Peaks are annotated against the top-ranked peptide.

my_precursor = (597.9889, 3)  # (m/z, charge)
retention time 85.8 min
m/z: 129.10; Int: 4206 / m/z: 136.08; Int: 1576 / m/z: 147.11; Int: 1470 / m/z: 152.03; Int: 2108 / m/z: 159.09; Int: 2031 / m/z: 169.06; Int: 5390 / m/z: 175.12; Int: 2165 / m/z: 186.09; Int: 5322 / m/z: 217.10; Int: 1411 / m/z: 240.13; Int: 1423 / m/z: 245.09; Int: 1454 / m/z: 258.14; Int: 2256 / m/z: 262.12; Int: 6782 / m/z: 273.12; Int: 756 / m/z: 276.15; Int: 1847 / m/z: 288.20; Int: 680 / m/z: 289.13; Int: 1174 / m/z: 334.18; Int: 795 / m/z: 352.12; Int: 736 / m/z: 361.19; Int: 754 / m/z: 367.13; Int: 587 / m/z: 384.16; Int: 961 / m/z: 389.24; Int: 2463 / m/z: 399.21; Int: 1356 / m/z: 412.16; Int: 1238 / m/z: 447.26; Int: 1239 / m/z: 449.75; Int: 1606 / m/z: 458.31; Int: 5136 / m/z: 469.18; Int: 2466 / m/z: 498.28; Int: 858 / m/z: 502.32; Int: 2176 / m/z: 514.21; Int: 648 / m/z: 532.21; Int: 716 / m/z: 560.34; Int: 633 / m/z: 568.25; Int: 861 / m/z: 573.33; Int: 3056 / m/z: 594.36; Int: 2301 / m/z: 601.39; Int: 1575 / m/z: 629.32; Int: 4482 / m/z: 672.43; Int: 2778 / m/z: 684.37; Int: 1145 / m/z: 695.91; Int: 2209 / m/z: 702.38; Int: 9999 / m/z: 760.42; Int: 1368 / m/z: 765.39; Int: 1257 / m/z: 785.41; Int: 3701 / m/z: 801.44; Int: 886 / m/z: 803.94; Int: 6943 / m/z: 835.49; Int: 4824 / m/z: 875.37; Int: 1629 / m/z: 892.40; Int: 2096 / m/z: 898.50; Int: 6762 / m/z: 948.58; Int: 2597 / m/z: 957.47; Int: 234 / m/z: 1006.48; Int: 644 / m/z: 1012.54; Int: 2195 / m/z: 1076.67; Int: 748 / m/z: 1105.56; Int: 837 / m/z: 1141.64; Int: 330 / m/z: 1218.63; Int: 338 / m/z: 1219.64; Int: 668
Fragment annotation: 129.10 (y1-H2O), 136.08 (imm. Y), 147.11 (y1), 169.06 (b2-NH3), 186.09 (b2), 258.14 (y2-H2O), 273.12 (b3), 276.15 (y2), 334.18 (int(YAV)), 389.24 (y3), 447.26 (int(IYAV)), 502.32 (y4), 594.36 (y10-NH3^2), 601.39 (y5), 672.43 (y6), 695.91 (y12^2), 760.42 (y13^2), 803.94 (y14^2), 835.49 (y7), 948.58 (y8), 957.47 (b9), 1076.67 (y9)
Plausible peptides:
1) GQSEADQKIYAVIIEK, probability 99%
Chemical formula: C79H130N20O27; Calculated monoisotopic mass: 1790.9414 Da; Intensity explained: 41%; Bonds covered: 12 of 15; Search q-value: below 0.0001; Species: Caenorhabditis elegans; Measured neutral mass: 1790.945 Da
Likely interfering peptide: FNVEC(+57.02)KNPVEDGILR, 3+, precursor 597.30. Ions: 175.12 (y1), 262.12 (b2), 288.20 (y2), 361.19 (b3), 458.31 (y4), 573.33 (y5), 702.38 (y6), 801.44 (y7), 892.40 (b7), 898.50 (y8), 1012.54 (y9)

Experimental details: Source organism: Caenorhabditis elegans. Recorded for this sample: material: whole worms; extract: tryptic digest of worm lysate. Cleaved with trypsin. Mass spectrometer used: Q Exactive.